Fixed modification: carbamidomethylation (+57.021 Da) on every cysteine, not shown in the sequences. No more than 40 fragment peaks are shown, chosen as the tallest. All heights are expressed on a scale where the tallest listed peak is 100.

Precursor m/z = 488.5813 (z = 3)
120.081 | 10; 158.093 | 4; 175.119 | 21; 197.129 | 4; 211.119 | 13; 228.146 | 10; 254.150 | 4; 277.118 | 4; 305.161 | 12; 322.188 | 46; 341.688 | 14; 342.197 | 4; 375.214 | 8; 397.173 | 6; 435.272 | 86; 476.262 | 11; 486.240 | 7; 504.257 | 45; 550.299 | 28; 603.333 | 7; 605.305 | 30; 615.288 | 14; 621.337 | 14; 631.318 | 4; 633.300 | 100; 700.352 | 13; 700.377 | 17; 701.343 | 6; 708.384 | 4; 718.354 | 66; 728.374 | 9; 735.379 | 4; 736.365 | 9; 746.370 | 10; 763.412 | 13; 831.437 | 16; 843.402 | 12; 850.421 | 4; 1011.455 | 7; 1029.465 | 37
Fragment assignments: 175.119 y1 +R | 435.272 y3 +FI | 322.188 y5^2 +AH | 1029.465 b9 | 158.093 y1-NH3 | 1011.455 b9-H2O | 120.081 imm(F)
Proposed peptide: EGYTELQAHFIR - 70%

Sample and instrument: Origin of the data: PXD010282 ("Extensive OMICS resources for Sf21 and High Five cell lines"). Species in the dataset: Spodoptera frugiperda and Trichoplusia ni. Sample conditions: strain: High Five; material: cells; extract: tryptic peptides, high pH reversed-phase prefractionated; method: MaxQuant Andromeda peak list, HCD FTMS. Enzymatic digestion was performed using trypsin. Where isotope peaks gave a fragment's charge, it was converted to its singly charged m/z.